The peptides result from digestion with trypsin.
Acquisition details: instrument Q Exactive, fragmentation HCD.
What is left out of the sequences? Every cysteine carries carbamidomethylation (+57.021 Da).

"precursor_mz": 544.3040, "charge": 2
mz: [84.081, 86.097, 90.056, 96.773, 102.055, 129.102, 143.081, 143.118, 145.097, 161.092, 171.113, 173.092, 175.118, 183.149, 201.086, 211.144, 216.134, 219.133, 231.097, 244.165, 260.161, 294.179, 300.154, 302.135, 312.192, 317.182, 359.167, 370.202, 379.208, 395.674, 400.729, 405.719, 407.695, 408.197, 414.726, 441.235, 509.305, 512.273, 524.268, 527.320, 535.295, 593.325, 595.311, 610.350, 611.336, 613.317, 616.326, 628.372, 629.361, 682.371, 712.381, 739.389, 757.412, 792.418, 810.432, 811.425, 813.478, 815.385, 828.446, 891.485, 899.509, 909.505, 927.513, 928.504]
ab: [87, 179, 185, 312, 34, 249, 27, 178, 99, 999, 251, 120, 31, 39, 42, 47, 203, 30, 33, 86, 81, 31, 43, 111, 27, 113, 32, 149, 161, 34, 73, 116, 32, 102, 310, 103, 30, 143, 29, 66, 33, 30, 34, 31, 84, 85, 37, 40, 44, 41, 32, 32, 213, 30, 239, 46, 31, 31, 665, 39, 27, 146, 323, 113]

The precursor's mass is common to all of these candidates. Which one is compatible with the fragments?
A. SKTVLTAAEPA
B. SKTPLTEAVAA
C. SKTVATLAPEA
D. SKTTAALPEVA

Selected: B, SKTPLTEAVAA. Ion types: b and y; matched: 3 for A, 12 for B, 3 for C and 3 for D.

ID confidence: near certain, 99%
Identified fragments:
mz,ion
90.06,y1
161.09,y2
260.16,y3
216.13,b2
317.18,b3
527.32,b5
628.37,b6
757.41,b7
379.21,b7 2+
828.45,b8
414.73,b8 2+
927.51,b9
143.08,y2-H2O
300.15,b3-NH3
509.31,b5-H2O
610.35,b6-H2O
611.34,b6-NH3
370.20,b7-H2O 2+
810.43,b8-H2O
811.43,b8-NH3
405.72,b8-H2O 2+
909.51,b9-H2O
535.30,precursor-H2O 2+
143.12,internal AV-CO
171.11,internal AV
173.09,internal EA-CO
183.15,internal PL-CO
201.09,internal EA
211.14,internal PL
231.10,internal TE
294.18,internal TPL-H2O
302.14,internal TEA
312.19,internal TPL
441.24,internal PLTE
512.27,internal PLTEA
84.08,K-NH3 immonium
86.10,L/I immonium
102.06,E immonium